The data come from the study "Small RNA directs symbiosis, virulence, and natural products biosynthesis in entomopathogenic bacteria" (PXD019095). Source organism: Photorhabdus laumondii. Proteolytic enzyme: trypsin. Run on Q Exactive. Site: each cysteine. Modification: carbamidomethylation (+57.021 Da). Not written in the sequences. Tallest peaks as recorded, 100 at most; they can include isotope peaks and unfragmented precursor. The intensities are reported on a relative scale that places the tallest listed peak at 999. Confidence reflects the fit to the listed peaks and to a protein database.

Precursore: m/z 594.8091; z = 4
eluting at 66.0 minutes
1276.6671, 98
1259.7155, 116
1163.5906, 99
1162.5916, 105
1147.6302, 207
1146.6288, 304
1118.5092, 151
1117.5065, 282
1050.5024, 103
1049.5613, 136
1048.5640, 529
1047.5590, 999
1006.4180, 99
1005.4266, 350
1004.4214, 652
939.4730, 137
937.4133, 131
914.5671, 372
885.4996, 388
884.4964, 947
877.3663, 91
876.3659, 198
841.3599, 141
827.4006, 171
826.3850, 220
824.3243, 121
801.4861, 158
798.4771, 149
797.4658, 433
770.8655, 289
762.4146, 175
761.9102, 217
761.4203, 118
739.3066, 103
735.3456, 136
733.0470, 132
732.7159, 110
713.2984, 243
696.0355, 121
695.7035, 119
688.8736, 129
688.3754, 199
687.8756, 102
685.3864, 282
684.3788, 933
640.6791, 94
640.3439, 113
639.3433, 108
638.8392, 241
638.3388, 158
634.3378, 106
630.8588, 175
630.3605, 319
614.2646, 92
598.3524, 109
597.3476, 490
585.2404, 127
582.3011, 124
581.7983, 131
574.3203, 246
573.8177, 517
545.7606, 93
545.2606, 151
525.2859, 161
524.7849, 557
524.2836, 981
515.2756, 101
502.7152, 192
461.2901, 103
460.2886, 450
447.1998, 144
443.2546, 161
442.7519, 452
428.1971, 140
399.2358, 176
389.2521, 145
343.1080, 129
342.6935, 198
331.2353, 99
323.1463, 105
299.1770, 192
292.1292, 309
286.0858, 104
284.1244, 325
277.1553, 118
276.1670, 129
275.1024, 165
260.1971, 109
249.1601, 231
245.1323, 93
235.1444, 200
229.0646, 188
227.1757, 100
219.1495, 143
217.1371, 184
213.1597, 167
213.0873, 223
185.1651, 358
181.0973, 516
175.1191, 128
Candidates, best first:
- YQANHFDQILVYSLSHAITR - very strong
Modifications: none | Calculated monoisotopic mass: 2375.2022 Da | Intensity explained: 64% | Cleavages seen: 15 of 19 | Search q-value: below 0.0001 | Protein's organism: Photorhabdus laumondii
Labelled peaks: y1+ (175.1191); y2+ (276.1670); y3+ (389.2521); y4+ (460.2886); y5+ (597.3476); y5++ (299.1770); y6+ (684.3788); y6++ (342.6935); y7+ (797.4658); y7++ (399.2358); y8+ (884.4964); y8++ (442.7519); y9+ (1047.5590); y9++ (524.2836); y10+ (1146.6288); y10++ (573.8177); y11+ (1259.7155); y11++ (630.3605); y18+++ (695.7035); b2+ (292.1292); b5+ (614.2646); b7+ (876.3659); b8+ (1004.4214); b8++ (502.7152); b9+ (1117.5065); y9-H2O++ (515.2756); b2-NH3+ (275.1024); int LV-CO (185.1651); int LV (213.1597); int IL (227.1757); int ANH (323.1463); y8++ iso1 (443.2546); y4+ iso1 (461.2901); y9++ iso1 (524.7849); y9++ iso2 (525.2859); y10++ iso1 (574.3203); y5+ iso1 (598.3524); y11++ iso1 (630.8588); y6+ iso1 (685.3864); y18+++ iso1 (696.0355); y7+ iso1 (798.4771); b7+ iso1 (877.3663); y8+ iso1 (885.4996); b8+ iso1 (1005.4266); b8+ iso2 (1006.4180); y9+ iso1 (1048.5640); y9+ iso2 (1049.5613); b9+ iso1 (1118.5092); y10+ iso1 (1147.6302)